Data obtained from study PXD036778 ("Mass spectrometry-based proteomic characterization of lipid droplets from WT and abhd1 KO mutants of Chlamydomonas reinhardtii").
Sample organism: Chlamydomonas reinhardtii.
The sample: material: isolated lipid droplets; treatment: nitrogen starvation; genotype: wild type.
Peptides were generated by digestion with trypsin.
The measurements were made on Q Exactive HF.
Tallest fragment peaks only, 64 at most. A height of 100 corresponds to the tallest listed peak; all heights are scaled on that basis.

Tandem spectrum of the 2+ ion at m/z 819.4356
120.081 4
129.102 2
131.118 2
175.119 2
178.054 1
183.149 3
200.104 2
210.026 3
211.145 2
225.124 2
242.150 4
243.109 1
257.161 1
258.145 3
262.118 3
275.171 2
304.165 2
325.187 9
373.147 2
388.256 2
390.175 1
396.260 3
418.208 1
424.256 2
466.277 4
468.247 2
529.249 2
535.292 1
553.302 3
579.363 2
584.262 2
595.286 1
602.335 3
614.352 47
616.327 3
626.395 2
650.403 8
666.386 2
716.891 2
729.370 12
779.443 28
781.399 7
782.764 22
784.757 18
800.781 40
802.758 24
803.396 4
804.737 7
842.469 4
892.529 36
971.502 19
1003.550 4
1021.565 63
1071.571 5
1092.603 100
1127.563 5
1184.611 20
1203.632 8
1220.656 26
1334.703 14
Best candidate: GVFNQAEIEALYKR
Confidence: 0.99
Molecular formula: C74H116N20O22
Monoisotopic mass: 1636.8573 Da
Error: -0.4 ppm
Backbone bonds with an ion: 10 of 13
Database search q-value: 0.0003
Protein's organism: Chlamydomonas reinhardtii
Measured neutral mass: 1636.857 Da
Order taken from the database: G1-F3, Y12-K13
Fragment annotation: 120.08 is imm(F), 129.10 is a2+, 175.12 is y1+, 200.10 is int QA, 243.11 is int NQ, 262.12 is int FN, 304.17 is b3+, 390.18 is int FNQ, 418.21 is b4+, 466.28 is y3+, 529.25 is b5-NH3+, 579.36 is y4+, 650.40 is y5+, 779.44 is y6+, 892.53 is y7+, 1003.55 is y8-H2O+, 1021.57 is y8+, 1092.60 is y9+, 1203.63 is y10-NH3+, 1220.66 is y10+, 1334.70 is y11+